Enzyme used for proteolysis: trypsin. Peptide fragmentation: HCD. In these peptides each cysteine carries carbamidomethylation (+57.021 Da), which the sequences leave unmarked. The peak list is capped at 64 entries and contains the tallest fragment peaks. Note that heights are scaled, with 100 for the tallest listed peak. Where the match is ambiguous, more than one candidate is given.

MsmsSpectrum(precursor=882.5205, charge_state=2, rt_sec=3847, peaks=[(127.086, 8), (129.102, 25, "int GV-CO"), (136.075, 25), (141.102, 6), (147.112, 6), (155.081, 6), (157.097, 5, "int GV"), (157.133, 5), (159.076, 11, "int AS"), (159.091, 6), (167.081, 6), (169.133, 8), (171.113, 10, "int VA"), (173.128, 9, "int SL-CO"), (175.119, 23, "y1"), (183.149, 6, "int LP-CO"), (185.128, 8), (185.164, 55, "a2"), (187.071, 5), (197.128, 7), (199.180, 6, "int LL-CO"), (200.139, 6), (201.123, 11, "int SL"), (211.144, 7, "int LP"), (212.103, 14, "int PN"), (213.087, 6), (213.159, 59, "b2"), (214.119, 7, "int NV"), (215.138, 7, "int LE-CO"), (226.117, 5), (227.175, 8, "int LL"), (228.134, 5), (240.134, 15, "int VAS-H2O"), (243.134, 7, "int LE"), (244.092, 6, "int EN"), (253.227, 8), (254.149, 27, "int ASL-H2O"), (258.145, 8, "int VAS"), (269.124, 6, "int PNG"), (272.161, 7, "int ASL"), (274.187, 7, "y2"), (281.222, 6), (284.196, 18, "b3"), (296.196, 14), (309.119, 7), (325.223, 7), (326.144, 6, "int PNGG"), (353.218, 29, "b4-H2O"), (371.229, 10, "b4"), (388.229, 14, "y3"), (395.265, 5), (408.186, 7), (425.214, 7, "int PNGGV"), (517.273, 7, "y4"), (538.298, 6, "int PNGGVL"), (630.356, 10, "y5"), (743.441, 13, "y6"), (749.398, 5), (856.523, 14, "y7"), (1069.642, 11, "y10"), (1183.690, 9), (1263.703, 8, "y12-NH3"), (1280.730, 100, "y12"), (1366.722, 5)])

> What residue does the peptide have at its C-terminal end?
Arginine, symbol R.

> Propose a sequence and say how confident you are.
LVASLPNGGVLLLENVR, secure, 99%